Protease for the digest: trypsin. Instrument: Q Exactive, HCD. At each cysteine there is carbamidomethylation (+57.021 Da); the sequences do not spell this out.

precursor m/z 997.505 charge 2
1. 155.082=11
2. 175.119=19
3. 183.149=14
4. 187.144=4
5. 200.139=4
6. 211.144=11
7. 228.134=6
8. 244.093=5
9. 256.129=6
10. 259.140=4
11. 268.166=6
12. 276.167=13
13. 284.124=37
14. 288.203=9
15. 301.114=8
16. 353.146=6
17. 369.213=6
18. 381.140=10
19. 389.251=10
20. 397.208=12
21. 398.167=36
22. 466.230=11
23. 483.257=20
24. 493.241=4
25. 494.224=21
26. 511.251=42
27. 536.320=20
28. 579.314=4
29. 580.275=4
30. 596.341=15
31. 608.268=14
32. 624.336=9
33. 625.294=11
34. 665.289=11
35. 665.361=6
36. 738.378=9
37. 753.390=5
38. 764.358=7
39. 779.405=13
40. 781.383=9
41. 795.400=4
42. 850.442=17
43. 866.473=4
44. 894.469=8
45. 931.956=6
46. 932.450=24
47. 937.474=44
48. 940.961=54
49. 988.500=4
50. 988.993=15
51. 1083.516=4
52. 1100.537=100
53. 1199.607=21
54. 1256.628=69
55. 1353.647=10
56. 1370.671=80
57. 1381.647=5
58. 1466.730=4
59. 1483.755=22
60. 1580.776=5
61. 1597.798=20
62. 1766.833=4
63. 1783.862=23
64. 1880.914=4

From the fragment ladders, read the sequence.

Converting the precursor at m/z 997.505 (2+) to neutral mass gives 1992.995 Da.

Starting from water plus a proton (19.018), the y series reads from the C-terminus:
y1 175.119: +156.101 = R
y2 276.167: +101.048 = T
y3 389.251: +113.084 = L/I
y4 536.320: +147.069 = F
y5 665.361: +129.041 = E
y6 779.405: +114.044 = N
y7 850.442: +71.037 = A
y8 937.474: +87.032 = S
y9 1100.537: +163.063 = Y
y10 1199.607: +99.070 = V
y11 1256.628: +57.021 = G
y12 1370.671: +114.043 = N
y13 1483.755: +113.084 = L/I
y14 1597.798: +114.043 = N
y? 1783.862: +186.064 = a gap (could be W, or A + D, or E + G, in either order)
y? 1880.914: +97.052 = P
Last y -> MH+ (whole peptide): 113.09 = L/I

The b ions, taken from the N-terminus, build up from a proton (1.007):
b2 211.144: +210.137 = a gap (could be L/I + P, in either order)
b3 268.166: +57.022 = G
b4 397.208: +129.042 = E
b5 511.251: +114.043 = N
b6 624.336: +113.085 = L/I
b7 738.378: +114.042 = N
b8 795.400: +57.022 = G
b9 894.469: +99.069 = V

The matched peptide is IPGENLNGVYSANEFLTR, calculated mass 1992.991 Da. The ladders do not distinguish L from I.

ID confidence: 99%
Interpreted peaks: 1100.537 = y9 | 1370.671 = y12 | 1256.628 = y11 | 940.961 = y17^2+ | 937.474 = y8 | 511.251 = b5 | 284.124 = internal PGE | 398.167 = internal PGEN | 932.450 = y17-NH3^2+ | 1783.862 = y16 | 1483.755 = y13 | 494.224 = b5-NH3 | 1199.607 = y10 | 483.257 = a5 | 1597.798 = y14 | 536.320 = y4 | 175.119 = y1 | 850.442 = y7 | 988.993 = p-NH3^2+ | 596.341 = a6 | 183.149 = a2 | 779.405 = y6 | 276.167 = y2 | 397.208 = b4 | 155.082 = internal PG | 211.144 = b2 | 625.294 = internal PGENLN | 1353.647 = y12-NH3 | 389.251 = y3 | 624.336 = b6 | 738.378 = b7 | 894.469 = b9 | 301.114 = internal GEN | 665.361 = y5 | 268.166 = b3 | 228.134 = internal NL | 931.956 = y17-H2O^2+ | 369.213 = a4 | 244.093 = internal EN | 1580.776 = y14-NH3 | 795.400 = b8 | 1083.516 = y9-NH3 | 493.241 = b5-H2O | 1766.833 = y16-NH3 | 988.500 = p-H2O^2+ | 1880.914 = y17 | 1466.730 = y13-NH3 | 200.139 = internal NL-CO | 259.140 = y2-NH3 | 866.473 = a9